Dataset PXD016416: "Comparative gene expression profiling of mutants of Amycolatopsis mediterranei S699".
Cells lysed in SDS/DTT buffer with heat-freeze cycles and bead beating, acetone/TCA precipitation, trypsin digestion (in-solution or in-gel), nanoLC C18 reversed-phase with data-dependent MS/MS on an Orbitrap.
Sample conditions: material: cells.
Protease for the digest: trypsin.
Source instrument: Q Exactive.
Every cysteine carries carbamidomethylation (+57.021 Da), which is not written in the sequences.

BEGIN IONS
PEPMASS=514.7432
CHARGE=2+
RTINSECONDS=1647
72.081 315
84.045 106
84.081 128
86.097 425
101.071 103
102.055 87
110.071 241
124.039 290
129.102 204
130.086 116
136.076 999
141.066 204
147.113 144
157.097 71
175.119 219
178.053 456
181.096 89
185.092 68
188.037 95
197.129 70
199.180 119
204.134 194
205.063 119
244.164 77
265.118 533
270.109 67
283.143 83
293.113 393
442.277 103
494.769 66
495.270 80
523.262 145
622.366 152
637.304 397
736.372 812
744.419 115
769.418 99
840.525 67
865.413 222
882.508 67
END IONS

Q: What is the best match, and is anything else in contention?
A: YEVNNAYR
ID confidence: 0.99

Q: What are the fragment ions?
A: 72.081 = imm(V); 84.045 = imm(E-H2O); 102.055 = imm(E); 136.076 = imm(Y); 175.119 = y1; 265.118 = a2; 293.113 = b2; 523.262 = y4; 637.304 = y5; 736.372 = y6; 865.413 = y7

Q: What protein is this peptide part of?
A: CTP synthase (pyrG, A0A9R0P1N3), residues 436 to 443.

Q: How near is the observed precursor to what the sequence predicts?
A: The deviation from the calculated m/z of 514.7434 is -0.4 ppm.